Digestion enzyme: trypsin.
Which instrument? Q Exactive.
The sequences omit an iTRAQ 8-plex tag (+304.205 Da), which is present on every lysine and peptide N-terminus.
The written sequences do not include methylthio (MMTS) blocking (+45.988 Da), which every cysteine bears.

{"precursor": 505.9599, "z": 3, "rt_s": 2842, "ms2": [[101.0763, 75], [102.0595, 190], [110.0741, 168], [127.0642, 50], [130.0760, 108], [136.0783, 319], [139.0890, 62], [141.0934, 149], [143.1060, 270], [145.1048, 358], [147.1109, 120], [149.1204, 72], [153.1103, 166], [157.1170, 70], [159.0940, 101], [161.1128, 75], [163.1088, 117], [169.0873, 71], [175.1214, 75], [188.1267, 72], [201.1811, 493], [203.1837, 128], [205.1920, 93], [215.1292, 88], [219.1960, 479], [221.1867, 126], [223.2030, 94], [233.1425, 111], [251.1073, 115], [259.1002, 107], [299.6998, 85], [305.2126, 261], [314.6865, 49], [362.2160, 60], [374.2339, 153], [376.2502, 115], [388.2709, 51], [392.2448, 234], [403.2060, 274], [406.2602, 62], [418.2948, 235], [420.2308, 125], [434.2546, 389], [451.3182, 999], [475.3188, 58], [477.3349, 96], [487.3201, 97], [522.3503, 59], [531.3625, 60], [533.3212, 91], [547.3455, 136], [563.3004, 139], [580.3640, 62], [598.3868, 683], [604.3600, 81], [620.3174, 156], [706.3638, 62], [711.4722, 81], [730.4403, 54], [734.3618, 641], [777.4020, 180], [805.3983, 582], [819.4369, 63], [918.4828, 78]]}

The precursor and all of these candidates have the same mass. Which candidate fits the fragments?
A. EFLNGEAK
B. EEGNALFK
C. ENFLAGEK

Option B.

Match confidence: 0.99
Peaks accounted for:
- y(1) +K, 451.32
- y(2) +F, 598.39
- y(2)²⁺, 299.70
- y(3) +L, 711.47
- b(1) +E, 434.25
- b(2) +E, 563.30
- b(3) +G, 620.32
- b(4) +N, 734.36
- b(5) +A, 805.40
- b(6) +L, 918.48
- a(1), 406.26
- a(4), 706.36
- a(5), 777.40
- intact tag, 305.21